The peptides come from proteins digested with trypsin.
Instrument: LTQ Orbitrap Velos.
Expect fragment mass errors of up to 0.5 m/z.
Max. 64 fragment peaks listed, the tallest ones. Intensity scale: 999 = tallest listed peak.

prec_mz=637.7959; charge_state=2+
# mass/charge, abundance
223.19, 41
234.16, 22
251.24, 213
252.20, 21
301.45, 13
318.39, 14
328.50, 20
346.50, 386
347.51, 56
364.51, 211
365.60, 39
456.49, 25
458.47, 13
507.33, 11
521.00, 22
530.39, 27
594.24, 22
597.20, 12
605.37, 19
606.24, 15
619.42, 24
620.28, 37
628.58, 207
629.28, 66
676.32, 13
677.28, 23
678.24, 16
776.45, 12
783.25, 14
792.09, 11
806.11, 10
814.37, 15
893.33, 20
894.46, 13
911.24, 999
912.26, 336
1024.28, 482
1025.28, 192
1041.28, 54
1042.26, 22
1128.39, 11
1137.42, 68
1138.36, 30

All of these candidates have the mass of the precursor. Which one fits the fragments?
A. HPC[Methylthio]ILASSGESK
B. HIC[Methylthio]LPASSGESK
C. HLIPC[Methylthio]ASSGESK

C fits best. The b and y ions that match come to 9 for A, 11 for B and 13 for C.

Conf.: very high, 99%
Matched peaks:
* 234.16 = y2+
* 594.24 = y6+
* 911.24 = y9+
* 1024.28 = y10+
* 1137.42 = y11+
* 251.24 = b2+
* 364.51 = b3+
* 1041.28 = b10+
* 1128.39 = b11+
* 893.33 = y9-H2O+
* 223.19 = a2+
* 628.58 = precursor-H2O++
* 365.60 = b3+ isotope
* 894.46 = y9-H2O+ isotope
* 1025.28 = y10+ isotope
* 1042.26 = b10+ isotope
* 1138.36 = y11+ isotope